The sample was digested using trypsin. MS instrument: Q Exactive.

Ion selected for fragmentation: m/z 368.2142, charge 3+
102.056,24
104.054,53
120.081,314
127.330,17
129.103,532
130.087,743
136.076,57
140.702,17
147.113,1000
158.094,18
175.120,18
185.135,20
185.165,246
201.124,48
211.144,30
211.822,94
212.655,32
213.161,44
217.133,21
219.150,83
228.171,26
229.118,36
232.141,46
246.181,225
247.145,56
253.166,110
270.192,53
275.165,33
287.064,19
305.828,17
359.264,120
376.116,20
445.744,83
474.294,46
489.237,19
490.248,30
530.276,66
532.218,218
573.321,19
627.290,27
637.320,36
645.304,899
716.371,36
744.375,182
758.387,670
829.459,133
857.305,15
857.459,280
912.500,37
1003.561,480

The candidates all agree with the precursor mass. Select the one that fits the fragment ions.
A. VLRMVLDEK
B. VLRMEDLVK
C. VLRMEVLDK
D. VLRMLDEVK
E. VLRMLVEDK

Best fit: B
b and y ions matched to peaks: 5 for A, 10 for B, 6 for C, 8 for D and 6 for E.

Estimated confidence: confident, 99%
Peak labels:
- y1, 147.113
- y1-NH3, 130.087
- y1-H2O, 129.103
- y8, 1003.561
- b7, 857.459
- a2, 185.165
- y2, 246.181
- internal-RMED, 532.218
- b6, 744.375
- a7, 829.459
- y3, 359.264
- y7²⁺, 445.744
- internal-LRME, 530.276
- internal-LR, 270.192
- immonium M, 104.054
- internal-DL-CO, 201.124
- y4, 474.294
- b2, 213.161
- internal-DL, 229.118
- y6-H2O, 716.371
- y2-H2O, 228.171
- immonium E, 102.056
- internal-MED, 376.116
- b3²⁺, 185.135